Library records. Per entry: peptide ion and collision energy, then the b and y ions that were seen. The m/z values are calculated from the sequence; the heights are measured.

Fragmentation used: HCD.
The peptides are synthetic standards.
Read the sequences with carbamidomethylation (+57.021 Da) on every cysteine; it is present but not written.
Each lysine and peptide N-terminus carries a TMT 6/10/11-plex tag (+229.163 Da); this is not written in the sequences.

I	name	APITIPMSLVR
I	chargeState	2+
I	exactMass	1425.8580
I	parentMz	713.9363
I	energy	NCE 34
175.119   20% [y1]
274.187   1% [y2]
301.207   100% [b1]
398.260   3% [b2]
474.303   1% [y4]
511.344   5% [b3]
563.836   2% [y10(2+)]
612.392   11% [b4]
702.397   19% [y6]
725.476   27% [b5]
815.481   4% [y7]
916.528   7% [y8]
953.569   1% [b7]
1029.613   2% [y9]
1040.601   2% [b8]
1126.665   56% [y10]
1153.685   2% [b9]
1252.754   3% [b10]

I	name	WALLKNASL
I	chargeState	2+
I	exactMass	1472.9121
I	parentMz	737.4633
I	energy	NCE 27
416.250   42% [b1]
487.287   23% [b2]
535.860   38% [b5(2+)]
592.881   32% [b6(2+)]
600.371   22% [b3]
628.400   100% [b7(2+)]
671.916   91% [b8(2+)]
713.455   26% [b4]
761.472   33% [y5]
874.556   27% [y6]
987.640   23% [y7]
1058.677   36% [y8]

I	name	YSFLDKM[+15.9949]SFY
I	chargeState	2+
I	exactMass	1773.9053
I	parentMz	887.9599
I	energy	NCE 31
393.234   31% [b1]
480.266   17% [b2]
606.855   24% [b6(2+)]
627.334   14% [b3]
680.373   10% [b7(2+)]
723.889   14% [b8(2+)]
740.418   14% [b4]
797.423   17% [b9(2+)]
855.445   100% [b5]
920.475   14% [y5]
1382.686   7% [y9]

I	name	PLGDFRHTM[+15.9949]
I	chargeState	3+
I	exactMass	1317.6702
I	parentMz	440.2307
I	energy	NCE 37
166.053   25% [y1]
267.101   7% [y2]
327.223   6% [b1]
354.168   7% [y5(2+)]
404.160   2% [y3]
440.307   16% [b2]
458.266   41% [b6(2+)]
497.328   17% [b3]
526.796   6% [b7(2+)]
612.355   100% [b4]
707.329   3% [y5]
759.424   10% [b5]
915.525   4% [b6]